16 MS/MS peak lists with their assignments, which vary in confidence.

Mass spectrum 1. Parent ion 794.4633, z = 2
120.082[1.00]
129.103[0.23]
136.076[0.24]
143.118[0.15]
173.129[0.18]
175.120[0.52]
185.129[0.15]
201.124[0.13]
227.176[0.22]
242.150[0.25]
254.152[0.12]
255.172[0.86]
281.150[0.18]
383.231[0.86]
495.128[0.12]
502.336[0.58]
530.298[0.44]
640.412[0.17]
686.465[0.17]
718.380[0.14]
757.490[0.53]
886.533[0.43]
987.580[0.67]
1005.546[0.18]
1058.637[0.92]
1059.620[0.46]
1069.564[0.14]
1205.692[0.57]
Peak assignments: y1 at 175.12, y4 at 502.34, y6 at 686.47, y7 at 757.49, y8 at 886.53, y9 at 987.58, y10 at 1058.64, y11 at 1205.69, b2 at 255.17, b3 at 383.23, b4 at 530.30, b10-NH3 at 1069.56, a2 at 227.18, AI internal at 185.13, IQ internal at 242.15, Imm-F at 120.08
Putative IDs:
- [+27.9949]-IIQFATEAAITILR (prob. 0.85)
Mods: formylation on the N-terminus
Measured neutral mass: 1586.912 Da

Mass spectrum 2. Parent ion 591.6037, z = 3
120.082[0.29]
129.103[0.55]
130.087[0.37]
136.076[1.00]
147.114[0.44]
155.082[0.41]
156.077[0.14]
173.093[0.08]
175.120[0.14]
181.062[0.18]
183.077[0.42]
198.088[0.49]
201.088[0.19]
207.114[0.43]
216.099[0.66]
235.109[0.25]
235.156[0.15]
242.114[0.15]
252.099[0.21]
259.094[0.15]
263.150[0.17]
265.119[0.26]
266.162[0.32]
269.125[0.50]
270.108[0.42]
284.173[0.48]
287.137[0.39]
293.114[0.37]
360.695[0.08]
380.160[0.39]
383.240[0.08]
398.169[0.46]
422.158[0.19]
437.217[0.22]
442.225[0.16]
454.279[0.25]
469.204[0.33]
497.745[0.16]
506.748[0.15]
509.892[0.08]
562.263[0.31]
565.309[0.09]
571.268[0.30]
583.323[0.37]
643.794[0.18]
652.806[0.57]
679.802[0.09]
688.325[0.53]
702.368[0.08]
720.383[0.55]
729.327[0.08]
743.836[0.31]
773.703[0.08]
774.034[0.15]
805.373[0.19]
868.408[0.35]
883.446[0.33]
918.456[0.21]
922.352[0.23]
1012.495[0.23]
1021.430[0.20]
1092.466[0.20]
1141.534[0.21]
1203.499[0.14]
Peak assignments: y1 at 147.11, y2 at 284.17, y3 at 383.24, y4 at 454.28, y5 at 583.32, y6 at 720.38, y6 2+ at 360.70, y7 at 883.45, y7 2+ at 442.23, y8 at 1012.50, y8 2+ at 506.75, y9 at 1141.53, y9 2+ at 571.27, y10 2+ at 652.81, y11 2+ at 688.33, b2 at 183.08, b3 at 270.11, b4 at 398.17, b5 at 469.20, y1-H2O at 129.10, y1-NH3 at 130.09, y2-H2O at 266.16, y5-H2O at 565.31, y6-H2O at 702.37, y8-H2O 2+ at 497.75, y9-H2O 2+ at 562.26, y10-H2O 2+ at 643.79, y11-NH3 2+ at 679.80, y12-NH3 2+ at 743.84, b3-H2O at 252.10, b4-H2O at 380.16, a2 at 155.08, a3 at 242.11, EA-CO internal at 173.09, SQ-H2O internal at 198.09, EA internal at 201.09, AY-CO internal at 207.11, SQ internal at 216.10, AY internal at 235.11, EE internal at 259.09, YE-CO internal at 265.12, ASQ-H2O internal at 269.13, ASQ internal at 287.14, YE internal at 293.11, YEE internal at 422.16, HEAV internal at 437.22, Imm-Y at 136.08
Putative IDs:
- [-18.0106]-EASQAYEEYHEAVHK (prob. 0.75)
Measured neutral mass: 1771.789 Da

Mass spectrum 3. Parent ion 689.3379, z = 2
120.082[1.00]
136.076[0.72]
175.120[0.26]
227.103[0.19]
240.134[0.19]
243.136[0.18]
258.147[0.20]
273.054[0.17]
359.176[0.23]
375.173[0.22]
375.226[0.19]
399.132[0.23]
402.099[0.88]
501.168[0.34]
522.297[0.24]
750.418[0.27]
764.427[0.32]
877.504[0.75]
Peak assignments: y3 at 375.23, y4 at 522.30, y6 at 764.43, y7 at 877.50, b2 at 273.05, b3 at 402.10, b4 at 501.17, y2-H2O at 258.15, LE internal at 243.14, Imm-F at 120.08
Putative IDs:
- C[+39.9949]EEVLLEFVEK (prob. 0.75)
Measured neutral mass: 1376.661 Da

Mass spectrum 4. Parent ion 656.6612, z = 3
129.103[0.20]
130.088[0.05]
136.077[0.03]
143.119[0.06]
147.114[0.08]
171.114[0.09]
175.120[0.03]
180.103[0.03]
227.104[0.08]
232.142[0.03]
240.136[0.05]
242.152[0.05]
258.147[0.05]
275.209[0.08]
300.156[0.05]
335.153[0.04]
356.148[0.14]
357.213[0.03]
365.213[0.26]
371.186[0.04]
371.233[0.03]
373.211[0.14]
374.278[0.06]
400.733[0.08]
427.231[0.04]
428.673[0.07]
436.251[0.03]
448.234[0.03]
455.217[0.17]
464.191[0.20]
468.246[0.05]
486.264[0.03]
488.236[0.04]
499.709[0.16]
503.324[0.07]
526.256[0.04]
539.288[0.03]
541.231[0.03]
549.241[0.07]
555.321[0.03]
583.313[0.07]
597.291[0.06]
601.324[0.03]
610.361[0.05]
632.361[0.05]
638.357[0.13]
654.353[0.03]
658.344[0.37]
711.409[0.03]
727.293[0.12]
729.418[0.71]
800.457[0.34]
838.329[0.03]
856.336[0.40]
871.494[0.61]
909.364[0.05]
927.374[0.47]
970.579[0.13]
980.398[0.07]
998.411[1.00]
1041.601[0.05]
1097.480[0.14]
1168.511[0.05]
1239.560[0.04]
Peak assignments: y1 at 147.11, y2 at 275.21, y3 at 374.28, y4 at 503.32, y5 at 632.36, y6 at 729.42, y6 2+ at 365.21, y7 at 800.46, y7 2+ at 400.73, y8 at 871.49, y8 2+ at 436.25, y10 at 1041.60, b5 at 541.23, b7 at 727.29, b8 at 856.34, b8 2+ at 428.67, b9 at 927.37, b9 2+ at 464.19, b10 at 998.41, b10 2+ at 499.71, b11 at 1097.48, b11 2+ at 549.24, b12 at 1168.51, b13 at 1239.56, y1-H2O at 129.10, y1-NH3 at 130.09, y6-H2O at 711.41, b2-NH3 at 227.10, b8-H2O at 838.33, b9-H2O at 909.36, b10-H2O at 980.40, AV-CO internal at 143.12, AV internal at 171.11, AAP internal at 240.14, AAV internal at 242.15, PEE internal at 356.15, EVK internal at 357.21, PEEV internal at 455.22, PEEVK internal at 583.31
Putative IDs:
- KDGE[-18.0106]EGEEAAVAAPEEVKK (prob. 0.30)
- KDGEE[-18.0106]GEEAAVAAPEEVKK (prob. 0.30)
- KDGEEGE[-18.0106]EAAVAAPEEVKK (prob. 0.15)
- KD[-18.0106]GEEGEEAAVAAPEEVKK (prob. 0.05)
Measured neutral mass: 1966.962 Da

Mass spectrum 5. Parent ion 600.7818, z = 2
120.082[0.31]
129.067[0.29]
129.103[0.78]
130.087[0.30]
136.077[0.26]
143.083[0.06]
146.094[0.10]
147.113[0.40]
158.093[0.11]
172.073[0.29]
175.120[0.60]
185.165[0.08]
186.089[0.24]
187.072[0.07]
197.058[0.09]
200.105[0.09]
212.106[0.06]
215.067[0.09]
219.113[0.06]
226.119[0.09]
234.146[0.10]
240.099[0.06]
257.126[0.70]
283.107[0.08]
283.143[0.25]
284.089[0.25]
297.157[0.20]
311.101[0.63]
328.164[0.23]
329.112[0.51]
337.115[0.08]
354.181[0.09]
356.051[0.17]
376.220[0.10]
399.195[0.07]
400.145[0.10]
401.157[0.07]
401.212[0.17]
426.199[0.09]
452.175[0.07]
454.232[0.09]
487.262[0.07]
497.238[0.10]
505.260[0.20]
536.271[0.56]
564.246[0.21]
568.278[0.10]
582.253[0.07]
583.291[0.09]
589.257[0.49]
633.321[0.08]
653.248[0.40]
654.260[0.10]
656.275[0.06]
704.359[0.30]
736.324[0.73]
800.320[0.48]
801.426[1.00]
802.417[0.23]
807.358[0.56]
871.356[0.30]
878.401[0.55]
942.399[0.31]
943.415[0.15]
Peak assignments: y1 at 147.11, y2 at 234.15, y4 at 376.22, y5 at 505.26, y6 at 633.32, y7 at 704.36, y8 2+ at 401.21, b2 at 215.07, b3 at 329.11, b4 at 400.15, y1-H2O at 129.10, y1-NH3 at 130.09, b2-H2O at 197.06, b3-H2O at 311.10, a2 at 187.07, NAP internal at 283.14, PAQ internal at 297.16, NAPA internal at 354.18, PAQE internal at 426.20, PAQEA internal at 497.24, PAQEAA internal at 568.28
Putative IDs:
- [+27.9949]-EGNAPAQEAASK (prob. 0.85)
Mods: formylation on the N-terminus
Measured neutral mass: 1199.549 Da

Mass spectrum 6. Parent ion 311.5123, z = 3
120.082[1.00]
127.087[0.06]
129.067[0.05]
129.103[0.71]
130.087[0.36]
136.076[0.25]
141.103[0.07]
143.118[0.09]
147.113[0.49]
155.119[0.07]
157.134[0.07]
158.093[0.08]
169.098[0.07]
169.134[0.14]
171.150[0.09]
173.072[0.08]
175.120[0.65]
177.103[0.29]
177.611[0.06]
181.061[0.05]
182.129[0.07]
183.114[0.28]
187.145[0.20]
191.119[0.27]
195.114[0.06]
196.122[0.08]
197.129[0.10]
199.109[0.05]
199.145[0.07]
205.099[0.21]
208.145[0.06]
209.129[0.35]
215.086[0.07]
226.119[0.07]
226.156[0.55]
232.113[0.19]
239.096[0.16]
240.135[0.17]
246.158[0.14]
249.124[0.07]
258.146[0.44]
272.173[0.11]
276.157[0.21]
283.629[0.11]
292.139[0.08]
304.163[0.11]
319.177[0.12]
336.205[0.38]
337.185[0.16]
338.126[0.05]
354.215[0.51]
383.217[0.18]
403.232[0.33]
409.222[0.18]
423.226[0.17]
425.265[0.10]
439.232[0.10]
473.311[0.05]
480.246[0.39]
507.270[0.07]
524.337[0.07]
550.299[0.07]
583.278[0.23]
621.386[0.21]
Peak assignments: y1 at 147.11, y2 at 276.16, y3 at 423.23, y4 at 480.25, b2 at 226.16, b3 at 354.22, b3 2+ at 177.61, y1-H2O at 129.10, y1-NH3 at 130.09, y2-H2O at 258.15, y4-NH3 2+ at 232.11, b2-H2O at 208.15, b2-NH3 at 209.13, b3-H2O at 336.21, b3-NH3 at 337.19, b3-NH3 2+ at 169.10, GF-CO internal at 177.10, GF internal at 205.10, PQ internal at 226.12, Imm-F at 120.08
Putative IDs:
- KPQVGFEK (prob. 0.98)
Mods: none
Measured neutral mass: 931.515 Da

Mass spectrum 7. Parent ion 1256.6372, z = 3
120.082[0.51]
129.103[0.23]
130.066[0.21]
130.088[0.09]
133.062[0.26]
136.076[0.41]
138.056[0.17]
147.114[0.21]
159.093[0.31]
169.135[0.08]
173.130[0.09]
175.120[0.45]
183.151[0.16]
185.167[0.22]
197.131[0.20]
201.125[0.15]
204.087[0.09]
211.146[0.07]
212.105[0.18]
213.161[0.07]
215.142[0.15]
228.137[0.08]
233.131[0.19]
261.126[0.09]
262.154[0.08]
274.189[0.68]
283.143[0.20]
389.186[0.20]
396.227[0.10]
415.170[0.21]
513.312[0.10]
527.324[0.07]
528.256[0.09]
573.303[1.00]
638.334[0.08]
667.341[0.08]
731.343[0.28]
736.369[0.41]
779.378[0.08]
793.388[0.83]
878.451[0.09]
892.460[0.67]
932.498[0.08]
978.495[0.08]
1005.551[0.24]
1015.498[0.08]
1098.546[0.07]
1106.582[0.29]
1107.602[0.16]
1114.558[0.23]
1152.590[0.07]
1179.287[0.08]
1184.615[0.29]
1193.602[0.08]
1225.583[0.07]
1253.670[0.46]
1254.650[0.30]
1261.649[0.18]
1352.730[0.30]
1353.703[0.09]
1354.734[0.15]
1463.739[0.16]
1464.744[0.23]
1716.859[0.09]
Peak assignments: y1 at 175.12, y2 at 274.19, y5 at 573.30, y6 at 736.37, y7 at 793.39, y8 at 892.46, y9 at 1005.55, y10 at 1106.58, y11 at 1253.67, y12 at 1352.73, b5 at 527.32, b10 at 1015.50, b11 at 1114.56, b3-H2O at 283.14, b4-H2O at 396.23, IV-CO internal at 185.17, TL-H2O internal at 197.13, PN internal at 212.11, IV internal at 213.16, TL internal at 215.14, YP-CO internal at 233.13, YP internal at 261.13, Imm-F at 120.08, Imm-Y at 136.08
Putative IDs:
- AQTLIDMGANVADSPNSVAEQSDVVFTIVGYPSDVR picked at isotope +2 (prob. 0.80)
- AQTLIDMGANVADSPN[+0.9840]SVAEQSDVVFTIVGYPSDVR picked at isotope +1 (prob. 0.05)
Measured neutral mass: 3766.890 Da (M+2 peak)

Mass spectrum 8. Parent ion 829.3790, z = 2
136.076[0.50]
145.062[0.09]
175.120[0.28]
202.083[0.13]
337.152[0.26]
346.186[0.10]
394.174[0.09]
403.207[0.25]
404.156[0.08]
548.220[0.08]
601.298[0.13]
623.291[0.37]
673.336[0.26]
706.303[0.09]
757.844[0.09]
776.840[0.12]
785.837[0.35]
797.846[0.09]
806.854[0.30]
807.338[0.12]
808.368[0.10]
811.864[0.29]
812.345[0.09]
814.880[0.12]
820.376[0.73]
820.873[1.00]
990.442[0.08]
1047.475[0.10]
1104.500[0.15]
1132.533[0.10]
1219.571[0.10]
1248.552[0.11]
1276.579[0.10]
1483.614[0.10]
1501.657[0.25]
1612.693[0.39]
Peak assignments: y1 at 175.12, y4 at 346.19, y5 at 403.21, b2 at 145.06, b3 at 202.08, y13-NH3 at 1047.48, y14-NH3 at 1104.50, Imm-Y at 136.08
Putative IDs:
- GSGGGYGGGGGGYGGRGGGGR picked at isotope +1 (prob. 0.90)
Mods: none
Measured neutral mass: 1656.743 Da (M+1 peak)

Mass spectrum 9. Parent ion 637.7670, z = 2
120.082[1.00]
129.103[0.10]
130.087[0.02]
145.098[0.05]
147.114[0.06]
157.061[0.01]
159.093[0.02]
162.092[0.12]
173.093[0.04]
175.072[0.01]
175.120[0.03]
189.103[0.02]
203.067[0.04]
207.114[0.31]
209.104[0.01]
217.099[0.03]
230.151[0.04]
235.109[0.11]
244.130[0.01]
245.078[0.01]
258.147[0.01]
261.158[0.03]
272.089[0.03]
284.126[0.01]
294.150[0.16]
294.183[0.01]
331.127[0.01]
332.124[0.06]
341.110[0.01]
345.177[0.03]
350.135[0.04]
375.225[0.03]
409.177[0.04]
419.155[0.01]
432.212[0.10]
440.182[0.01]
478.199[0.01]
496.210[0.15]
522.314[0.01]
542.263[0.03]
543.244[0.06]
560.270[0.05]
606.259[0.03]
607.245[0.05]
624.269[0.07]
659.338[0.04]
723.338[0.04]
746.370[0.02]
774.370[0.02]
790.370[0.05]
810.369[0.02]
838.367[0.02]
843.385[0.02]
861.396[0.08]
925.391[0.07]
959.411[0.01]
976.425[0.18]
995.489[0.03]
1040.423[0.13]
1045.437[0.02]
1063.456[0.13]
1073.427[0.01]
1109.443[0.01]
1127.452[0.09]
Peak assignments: y1 at 147.11, y2 at 294.15, y3 at 409.18, y4 at 496.21, y5 at 624.27, y6 at 723.34, y7 at 838.37, y8 at 925.39, y9 at 1040.42, y10 at 1127.45, b2 at 235.11, b3 at 350.14, y1-H2O at 129.10, y1-NH3 at 130.09, y2-CH4SO at 230.15, y3-CH4SO at 345.18, y4-CH4SO at 432.21, y4-H2O at 478.20, y5-CH4SO at 560.27, y5-H2O at 606.26, y5-NH3 at 607.25, y6-CH4SO at 659.34, y7-CH4SO at 774.37, y8-CH4SO at 861.40, y9-CH4SO at 976.43, y10-CH4SO at 1063.46, y10-H2O at 1109.44, b2-H2O at 217.10, b3-H2O at 332.12, b4-H2O at 419.16, a2 at 207.11, SD-CO internal at 175.07, SD internal at 203.07, QSD internal at 331.13, Imm-F at 120.08
Putative IDs:
- FSDSS[+27.9949]VQSDM[+15.9949]K (prob. 0.70)
- FSDS[+27.9949]SVQSDM[+15.9949]K (prob. 0.20)
Measured neutral mass: 1273.519 Da

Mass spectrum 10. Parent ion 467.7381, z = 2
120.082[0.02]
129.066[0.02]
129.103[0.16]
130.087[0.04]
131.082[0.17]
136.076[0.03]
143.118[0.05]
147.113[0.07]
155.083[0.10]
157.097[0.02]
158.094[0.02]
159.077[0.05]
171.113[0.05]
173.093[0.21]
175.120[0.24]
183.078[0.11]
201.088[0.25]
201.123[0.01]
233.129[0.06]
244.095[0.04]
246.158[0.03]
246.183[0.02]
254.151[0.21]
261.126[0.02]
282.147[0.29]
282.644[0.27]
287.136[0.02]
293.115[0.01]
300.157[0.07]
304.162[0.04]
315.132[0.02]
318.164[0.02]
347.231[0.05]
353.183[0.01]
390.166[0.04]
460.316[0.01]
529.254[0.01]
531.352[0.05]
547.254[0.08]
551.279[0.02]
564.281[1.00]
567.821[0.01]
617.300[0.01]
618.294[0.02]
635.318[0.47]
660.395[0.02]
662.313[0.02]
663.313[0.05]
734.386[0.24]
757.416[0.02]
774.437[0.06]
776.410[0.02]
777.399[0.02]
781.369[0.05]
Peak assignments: y1 at 175.12, y2 at 304.16, y4 at 564.28, y4 2+ at 282.64, y5 at 635.32, y5 2+ at 318.16, y6 at 734.39, b2 at 201.09, b3 at 300.16, y1-NH3 at 158.09, y2-NH3 at 287.14, y4-NH3 at 547.25, y5-NH3 at 618.29, b2-H2O at 183.08, b3-H2O at 282.15, b4-H2O at 353.18, a2 at 173.09, AV-CO internal at 143.12, AV internal at 171.11, PY-CO internal at 233.13, PY internal at 261.13, YE internal at 293.12, PYE internal at 390.17, Imm-Y at 136.08
Putative IDs:
- EAVAPYER (prob. 0.99)
Mods: none
Measured neutral mass: 933.462 Da

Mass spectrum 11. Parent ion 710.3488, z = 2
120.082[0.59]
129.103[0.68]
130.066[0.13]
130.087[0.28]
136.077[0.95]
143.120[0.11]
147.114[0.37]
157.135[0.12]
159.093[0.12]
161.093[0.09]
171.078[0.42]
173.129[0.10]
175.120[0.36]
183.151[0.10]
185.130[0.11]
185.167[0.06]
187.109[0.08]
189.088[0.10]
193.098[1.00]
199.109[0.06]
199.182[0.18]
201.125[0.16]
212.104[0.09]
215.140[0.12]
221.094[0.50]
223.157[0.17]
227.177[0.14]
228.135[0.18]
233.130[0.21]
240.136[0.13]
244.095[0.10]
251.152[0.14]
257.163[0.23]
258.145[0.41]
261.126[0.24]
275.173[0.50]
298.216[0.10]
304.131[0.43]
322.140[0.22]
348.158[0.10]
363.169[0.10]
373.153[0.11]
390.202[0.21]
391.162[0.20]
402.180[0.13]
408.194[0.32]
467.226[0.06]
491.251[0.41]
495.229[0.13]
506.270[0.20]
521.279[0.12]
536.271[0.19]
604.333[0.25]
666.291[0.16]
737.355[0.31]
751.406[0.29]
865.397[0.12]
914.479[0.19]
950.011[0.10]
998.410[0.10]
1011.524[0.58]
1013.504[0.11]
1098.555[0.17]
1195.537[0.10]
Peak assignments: y1 at 147.11, y2 at 275.17, y3 at 390.20, y4 at 491.25, y5 at 604.33, y6 at 751.41, y8 at 1011.52, y8 2+ at 506.27, y9 at 1098.56, b2 at 221.09, b3 at 322.14, y1-H2O at 129.10, y1-NH3 at 130.09, y2-H2O at 257.16, y2-NH3 at 258.15, b3-H2O at 304.13, b4-H2O at 391.16, a2 at 193.10, TS-CO internal at 161.09, TS-H2O internal at 171.08, TS internal at 189.09, IT internal at 215.14, PY-CO internal at 233.13, N[+0.9840]Q internal at 244.10, PY internal at 261.13, SPY internal at 348.16, PYF internal at 408.19, SPYF internal at 495.23, PYFI internal at 521.28, PYFITN[+0.9840] internal at 737.36, Imm-F at 120.08, Imm-Y at 136.08
Putative IDs:
- GYTSPYFITN[+0.9840]QK (prob. 0.99)
Mods: deamidation on N10
Measured neutral mass: 1418.683 Da

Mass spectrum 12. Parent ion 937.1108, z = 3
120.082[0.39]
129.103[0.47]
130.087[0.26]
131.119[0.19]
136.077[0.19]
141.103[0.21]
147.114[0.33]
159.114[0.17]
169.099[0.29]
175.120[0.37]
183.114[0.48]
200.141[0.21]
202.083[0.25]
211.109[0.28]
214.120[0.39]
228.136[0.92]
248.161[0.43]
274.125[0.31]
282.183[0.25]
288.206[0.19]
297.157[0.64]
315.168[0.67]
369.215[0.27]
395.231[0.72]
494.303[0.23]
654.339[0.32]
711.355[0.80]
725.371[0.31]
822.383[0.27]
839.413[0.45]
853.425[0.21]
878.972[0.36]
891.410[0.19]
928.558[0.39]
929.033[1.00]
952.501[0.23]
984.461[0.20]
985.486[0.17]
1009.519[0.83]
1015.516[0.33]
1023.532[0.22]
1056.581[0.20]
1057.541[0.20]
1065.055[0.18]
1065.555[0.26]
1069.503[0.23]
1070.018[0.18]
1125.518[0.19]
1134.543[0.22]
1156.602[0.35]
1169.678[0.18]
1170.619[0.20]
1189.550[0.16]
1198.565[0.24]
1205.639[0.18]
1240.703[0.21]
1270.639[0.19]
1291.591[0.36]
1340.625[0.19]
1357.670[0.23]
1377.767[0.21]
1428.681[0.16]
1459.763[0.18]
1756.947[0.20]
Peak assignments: y1 at 147.11, y2 at 248.16, y3 at 395.23, y4 at 494.30, y5 at 654.34, y6 at 711.36, y7 at 839.41, y8 at 952.50, y9 at 1009.52, y10 at 1156.60, y11 at 1270.64, y12 at 1357.67, y13 at 1428.68, y17 2+ at 984.46, y19 2+ at 1069.50, y21 2+ at 1198.57, y23 2+ at 1291.59, b2 at 228.14, b3 at 315.17, y1-H2O at 129.10, y1-NH3 at 130.09, y7-NH3 at 822.38, y12-NH3 at 1340.63, y20-NH3 2+ at 1125.52, y21-H2O 2+ at 1189.55, b2-NH3 at 211.11, b3-H2O at 297.16, a2 at 200.14, NS internal at 202.08, Imm-F at 120.08
Putative IDs:
- INSVEEGINHC[+71.0371]NASNFGLQGC[+57.0215]VFTK (prob. 0.70)
Measured neutral mass: 2808.311 Da

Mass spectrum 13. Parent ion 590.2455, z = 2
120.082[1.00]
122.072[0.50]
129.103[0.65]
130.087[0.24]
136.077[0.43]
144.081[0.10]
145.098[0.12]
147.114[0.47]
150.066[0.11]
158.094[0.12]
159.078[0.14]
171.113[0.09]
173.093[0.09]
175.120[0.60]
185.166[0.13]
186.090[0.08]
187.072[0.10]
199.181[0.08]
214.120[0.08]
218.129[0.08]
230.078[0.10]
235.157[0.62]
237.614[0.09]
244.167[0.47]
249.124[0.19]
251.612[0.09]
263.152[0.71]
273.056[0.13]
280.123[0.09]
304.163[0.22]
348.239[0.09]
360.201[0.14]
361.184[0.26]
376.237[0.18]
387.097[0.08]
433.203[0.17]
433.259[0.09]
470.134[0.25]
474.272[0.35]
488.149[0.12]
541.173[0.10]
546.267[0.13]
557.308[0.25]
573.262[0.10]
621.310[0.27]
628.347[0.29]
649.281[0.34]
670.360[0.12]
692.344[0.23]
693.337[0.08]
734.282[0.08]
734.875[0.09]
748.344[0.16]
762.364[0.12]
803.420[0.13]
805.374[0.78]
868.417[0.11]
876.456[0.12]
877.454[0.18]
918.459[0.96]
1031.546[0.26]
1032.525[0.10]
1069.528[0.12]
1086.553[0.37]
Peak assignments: y1 at 175.12, y2 at 304.16, y3 at 361.18, y4 at 474.27, y5 at 621.31, y6 at 692.34, b2 at 273.06, b3 at 387.10, b4 at 488.15, y1-NH3 at 158.09, y5-CH4SO at 557.31, y6-CH4SO at 628.35, b4-H2O at 470.13, b5-H2O at 541.17
Putative IDs:
- C[+39.9949]ENTAM[+15.9949]LGER (prob. 0.75)
Measured neutral mass: 1178.476 Da

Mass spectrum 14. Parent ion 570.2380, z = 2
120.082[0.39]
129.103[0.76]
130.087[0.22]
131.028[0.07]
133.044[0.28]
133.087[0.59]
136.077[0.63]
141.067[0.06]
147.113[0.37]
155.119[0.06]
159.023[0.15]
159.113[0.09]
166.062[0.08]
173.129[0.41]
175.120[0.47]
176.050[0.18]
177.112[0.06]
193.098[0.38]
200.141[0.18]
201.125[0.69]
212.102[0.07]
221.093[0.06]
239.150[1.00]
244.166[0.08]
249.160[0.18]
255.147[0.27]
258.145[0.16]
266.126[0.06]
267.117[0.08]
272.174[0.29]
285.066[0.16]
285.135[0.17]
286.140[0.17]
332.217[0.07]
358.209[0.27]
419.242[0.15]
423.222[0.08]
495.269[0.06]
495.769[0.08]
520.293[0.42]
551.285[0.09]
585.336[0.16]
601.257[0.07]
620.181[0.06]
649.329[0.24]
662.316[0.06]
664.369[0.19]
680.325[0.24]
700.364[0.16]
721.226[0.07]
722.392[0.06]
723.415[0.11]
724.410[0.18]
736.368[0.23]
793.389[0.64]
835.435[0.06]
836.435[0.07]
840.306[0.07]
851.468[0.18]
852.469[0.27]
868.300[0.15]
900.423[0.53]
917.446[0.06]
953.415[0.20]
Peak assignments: -
Putative IDs: unknown
Measured neutral mass: 1138.461 Da

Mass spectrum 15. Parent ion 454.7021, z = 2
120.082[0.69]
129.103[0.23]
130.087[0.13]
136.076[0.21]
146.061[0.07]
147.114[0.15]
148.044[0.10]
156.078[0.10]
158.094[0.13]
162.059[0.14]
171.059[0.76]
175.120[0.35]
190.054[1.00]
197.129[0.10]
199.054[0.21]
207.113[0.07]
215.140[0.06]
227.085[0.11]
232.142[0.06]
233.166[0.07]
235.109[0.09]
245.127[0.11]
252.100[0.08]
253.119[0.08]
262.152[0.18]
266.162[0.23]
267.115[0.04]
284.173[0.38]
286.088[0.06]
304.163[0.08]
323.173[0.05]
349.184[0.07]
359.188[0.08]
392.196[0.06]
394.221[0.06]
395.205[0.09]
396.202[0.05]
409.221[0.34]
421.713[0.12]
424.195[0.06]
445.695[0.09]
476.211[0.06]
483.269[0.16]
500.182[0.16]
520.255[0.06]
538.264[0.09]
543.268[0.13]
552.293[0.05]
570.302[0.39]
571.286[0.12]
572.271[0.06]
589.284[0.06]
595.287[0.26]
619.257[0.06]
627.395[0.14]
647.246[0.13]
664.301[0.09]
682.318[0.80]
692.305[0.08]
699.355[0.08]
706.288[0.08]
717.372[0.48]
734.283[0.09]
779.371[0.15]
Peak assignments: -
Putative IDs: unassigned
Measured neutral mass: 907.390 Da

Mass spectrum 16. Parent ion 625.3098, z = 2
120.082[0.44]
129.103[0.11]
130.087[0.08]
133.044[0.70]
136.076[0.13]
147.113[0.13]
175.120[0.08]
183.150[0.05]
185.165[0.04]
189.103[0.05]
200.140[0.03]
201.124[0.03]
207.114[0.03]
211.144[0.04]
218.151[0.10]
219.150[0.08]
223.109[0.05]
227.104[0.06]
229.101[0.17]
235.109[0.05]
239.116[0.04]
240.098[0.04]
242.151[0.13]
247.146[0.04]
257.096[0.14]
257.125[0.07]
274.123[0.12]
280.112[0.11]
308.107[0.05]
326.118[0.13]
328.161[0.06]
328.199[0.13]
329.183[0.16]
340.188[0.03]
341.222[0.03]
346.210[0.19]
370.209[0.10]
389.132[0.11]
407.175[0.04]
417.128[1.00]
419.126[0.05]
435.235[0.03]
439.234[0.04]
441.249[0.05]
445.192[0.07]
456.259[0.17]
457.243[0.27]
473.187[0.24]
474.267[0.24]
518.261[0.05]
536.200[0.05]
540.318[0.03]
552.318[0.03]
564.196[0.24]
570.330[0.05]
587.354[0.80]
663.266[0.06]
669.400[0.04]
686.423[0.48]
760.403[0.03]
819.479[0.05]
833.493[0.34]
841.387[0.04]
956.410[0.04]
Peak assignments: y1 at 147.11, y2 at 218.15, y3 at 346.21, y4 at 474.27, y5 at 587.35, y6 at 686.42, y7 at 833.49, b2 at 257.10, b3 at 417.13, b4 at 564.20, b5 at 663.27, y1-H2O at 129.10, y1-NH3 at 130.09, y2-H2O at 200.14, y2-NH3 at 201.12, y3-H2O at 328.20, y3-NH3 at 329.18, y4-H2O at 456.26, y4-NH3 at 457.24, y5-NH3 at 570.33, y6-NH3 at 669.40, a2 at 229.10, a3 at 389.13, a4 at 536.20, FV-CO internal at 219.15, IQ internal at 242.15, FV internal at 247.15, QQ internal at 257.13, LC[+57.0215] internal at 274.12, C[+57.0215]F-CO internal at 280.11, C[+57.0215]F internal at 308.11, QQA internal at 328.16, VIQ internal at 341.22, IQQ internal at 370.21, C[+57.0215]FV internal at 407.18, IQQA internal at 441.25, Imm-F at 120.08, Imm-C(cam) at 133.04
Putative IDs:
- C[+39.9949]LC[+57.0215]FVIQQAK (prob. 0.75)
Measured neutral mass: 1248.605 Da

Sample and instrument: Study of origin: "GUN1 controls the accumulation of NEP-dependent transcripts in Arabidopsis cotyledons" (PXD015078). Organism of origin: Arabidopsis thaliana. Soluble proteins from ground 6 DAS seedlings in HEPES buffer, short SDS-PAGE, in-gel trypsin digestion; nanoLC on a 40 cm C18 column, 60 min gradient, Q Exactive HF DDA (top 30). Digestion of the proteins employed trypsin.